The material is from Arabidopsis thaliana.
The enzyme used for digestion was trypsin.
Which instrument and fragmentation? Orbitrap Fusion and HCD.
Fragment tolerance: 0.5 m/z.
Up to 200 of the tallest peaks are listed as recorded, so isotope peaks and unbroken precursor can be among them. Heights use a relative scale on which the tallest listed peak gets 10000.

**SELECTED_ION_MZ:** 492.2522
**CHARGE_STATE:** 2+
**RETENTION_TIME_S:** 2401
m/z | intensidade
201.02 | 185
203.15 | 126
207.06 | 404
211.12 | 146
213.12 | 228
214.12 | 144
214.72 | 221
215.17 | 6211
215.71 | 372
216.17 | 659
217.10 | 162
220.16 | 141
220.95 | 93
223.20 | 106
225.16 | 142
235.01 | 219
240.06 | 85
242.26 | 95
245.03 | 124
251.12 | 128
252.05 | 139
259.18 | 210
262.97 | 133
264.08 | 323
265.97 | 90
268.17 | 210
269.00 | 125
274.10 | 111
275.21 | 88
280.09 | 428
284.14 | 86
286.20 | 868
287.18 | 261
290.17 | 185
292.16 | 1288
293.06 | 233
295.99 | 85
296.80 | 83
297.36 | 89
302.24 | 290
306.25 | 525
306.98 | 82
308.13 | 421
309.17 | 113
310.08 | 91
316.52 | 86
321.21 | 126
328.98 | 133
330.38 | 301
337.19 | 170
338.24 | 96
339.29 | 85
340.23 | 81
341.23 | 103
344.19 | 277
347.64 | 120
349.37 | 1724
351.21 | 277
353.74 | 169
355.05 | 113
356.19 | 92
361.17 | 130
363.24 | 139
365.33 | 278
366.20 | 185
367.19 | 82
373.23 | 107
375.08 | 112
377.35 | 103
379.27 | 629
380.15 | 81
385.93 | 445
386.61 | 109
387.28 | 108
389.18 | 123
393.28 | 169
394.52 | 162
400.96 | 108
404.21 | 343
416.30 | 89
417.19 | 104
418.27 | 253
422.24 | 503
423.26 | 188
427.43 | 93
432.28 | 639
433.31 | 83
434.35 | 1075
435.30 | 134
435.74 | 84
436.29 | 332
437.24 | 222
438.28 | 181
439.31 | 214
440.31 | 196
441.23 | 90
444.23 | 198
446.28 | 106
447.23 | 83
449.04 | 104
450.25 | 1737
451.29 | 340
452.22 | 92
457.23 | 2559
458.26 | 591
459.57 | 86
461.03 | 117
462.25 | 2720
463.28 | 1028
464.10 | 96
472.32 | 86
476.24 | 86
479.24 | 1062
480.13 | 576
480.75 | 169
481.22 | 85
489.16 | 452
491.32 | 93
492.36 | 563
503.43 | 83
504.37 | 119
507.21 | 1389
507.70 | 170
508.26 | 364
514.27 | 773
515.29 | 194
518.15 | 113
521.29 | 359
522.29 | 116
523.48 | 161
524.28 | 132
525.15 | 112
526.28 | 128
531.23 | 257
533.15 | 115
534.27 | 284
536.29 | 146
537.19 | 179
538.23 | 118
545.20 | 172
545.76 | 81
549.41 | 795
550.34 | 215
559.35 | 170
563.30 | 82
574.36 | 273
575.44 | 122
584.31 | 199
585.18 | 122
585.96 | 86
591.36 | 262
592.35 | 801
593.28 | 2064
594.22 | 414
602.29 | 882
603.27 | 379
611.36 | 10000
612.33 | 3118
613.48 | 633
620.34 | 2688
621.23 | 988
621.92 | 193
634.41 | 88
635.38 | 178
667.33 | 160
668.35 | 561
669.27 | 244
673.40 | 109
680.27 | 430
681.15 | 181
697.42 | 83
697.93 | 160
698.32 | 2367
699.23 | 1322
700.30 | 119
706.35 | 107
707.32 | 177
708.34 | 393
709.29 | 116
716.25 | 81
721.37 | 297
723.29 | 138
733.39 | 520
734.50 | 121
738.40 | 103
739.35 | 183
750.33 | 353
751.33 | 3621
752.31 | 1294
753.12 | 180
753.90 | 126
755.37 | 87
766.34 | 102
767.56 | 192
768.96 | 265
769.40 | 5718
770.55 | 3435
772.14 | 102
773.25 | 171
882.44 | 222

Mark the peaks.
457.23: y4
514.27: y5 +G
611.36: y6 +P
698.32: y7 +S
769.40: y8 +A
882.44: y9 +I
215.17: b2 +TI
286.20: b3 +A
721.37: b8
593.28: y6-H2O
268.17: b3-H2O
458.26: y4 isotope
515.29: y5 isotope
594.22: y6-H2O isotope
612.33: y6 isotope
699.23: y7 isotope
770.55: y8 isotope

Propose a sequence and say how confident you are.
TIASPGHGIM
How sure: 99%

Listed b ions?
b2, b3 and b8.

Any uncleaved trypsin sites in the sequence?
None present.